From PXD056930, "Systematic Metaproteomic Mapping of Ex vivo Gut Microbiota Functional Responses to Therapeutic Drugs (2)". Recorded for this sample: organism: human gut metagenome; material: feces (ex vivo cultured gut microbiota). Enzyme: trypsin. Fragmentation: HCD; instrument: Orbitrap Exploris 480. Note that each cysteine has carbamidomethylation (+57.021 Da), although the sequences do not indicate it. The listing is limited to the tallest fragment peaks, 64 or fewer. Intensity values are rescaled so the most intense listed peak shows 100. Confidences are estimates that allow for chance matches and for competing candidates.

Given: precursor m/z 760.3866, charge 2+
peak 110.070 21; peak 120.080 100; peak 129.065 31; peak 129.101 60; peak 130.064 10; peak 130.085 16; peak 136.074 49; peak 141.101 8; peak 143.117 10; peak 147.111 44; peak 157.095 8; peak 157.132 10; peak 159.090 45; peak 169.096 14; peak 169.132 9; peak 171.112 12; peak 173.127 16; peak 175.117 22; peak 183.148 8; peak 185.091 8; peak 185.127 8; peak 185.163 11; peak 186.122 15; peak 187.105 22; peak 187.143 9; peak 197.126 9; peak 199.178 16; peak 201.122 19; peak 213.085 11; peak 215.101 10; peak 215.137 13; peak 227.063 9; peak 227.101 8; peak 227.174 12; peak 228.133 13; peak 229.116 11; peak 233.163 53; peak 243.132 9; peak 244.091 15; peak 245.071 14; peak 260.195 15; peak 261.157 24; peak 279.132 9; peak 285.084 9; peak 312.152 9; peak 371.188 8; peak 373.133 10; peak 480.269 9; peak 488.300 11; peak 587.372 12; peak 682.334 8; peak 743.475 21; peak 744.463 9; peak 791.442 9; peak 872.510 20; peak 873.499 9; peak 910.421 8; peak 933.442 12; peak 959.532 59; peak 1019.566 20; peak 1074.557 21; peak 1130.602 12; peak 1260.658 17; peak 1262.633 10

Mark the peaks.
imm(F) 120.080 | b2 129.065 | y1-H2O 129.101 | y1-NH3 130.085 | y1 147.111 | y2 260.195 | int(GVVD) 371.188 | b4 373.133 | y4 488.300 | y5 587.372 | y7 743.475 | y8 872.510 | y9 1019.566 | y10-NH3 1130.602 | y11 1262.633

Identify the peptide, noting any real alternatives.
GAEDQFEGVVDLIK, probability 98%

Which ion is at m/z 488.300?
That's y4 at m/z 488.300, in other words the last 4 residues (DLIK), charge 1+.

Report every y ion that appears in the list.
y1, y2, y4, y5, y7, y8, y9 and y11.